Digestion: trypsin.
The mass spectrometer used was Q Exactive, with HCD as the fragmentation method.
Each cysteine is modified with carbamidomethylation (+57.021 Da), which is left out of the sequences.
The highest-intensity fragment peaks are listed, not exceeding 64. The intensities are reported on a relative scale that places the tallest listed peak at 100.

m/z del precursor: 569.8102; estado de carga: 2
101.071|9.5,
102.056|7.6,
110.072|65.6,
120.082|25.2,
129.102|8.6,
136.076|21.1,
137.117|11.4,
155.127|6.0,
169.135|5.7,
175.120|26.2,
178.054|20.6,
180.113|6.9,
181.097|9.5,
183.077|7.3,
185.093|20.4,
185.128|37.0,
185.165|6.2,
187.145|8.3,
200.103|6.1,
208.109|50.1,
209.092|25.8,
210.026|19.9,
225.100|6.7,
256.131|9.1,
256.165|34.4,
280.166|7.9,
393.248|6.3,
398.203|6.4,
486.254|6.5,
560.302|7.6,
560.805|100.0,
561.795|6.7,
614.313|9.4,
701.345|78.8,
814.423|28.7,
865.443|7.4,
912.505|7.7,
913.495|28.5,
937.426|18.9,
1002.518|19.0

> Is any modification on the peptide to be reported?
Yes, record a heavy SILAC label on R10.

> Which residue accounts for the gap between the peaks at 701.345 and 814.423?
The difference is 113.078, which corresponds to leucine or isoleucine (L/I), residue mass 113.084.

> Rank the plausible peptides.
QPVLSQTEAR(+10.01) [99%]

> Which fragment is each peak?
101.07 a1, 102.06 Imm-E, 185.13 y1, 208.11 b2-18, 209.09 b2-17, 256.17 y2, 486.25 y4, 560.81 precursor-18^2+, 614.31 y5, 701.35 y6, 814.42 y7, 865.44 b8-18, 913.50 y8

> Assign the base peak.
m/z 560.805 = precursor-18^2+; the whole peptide after loss of water.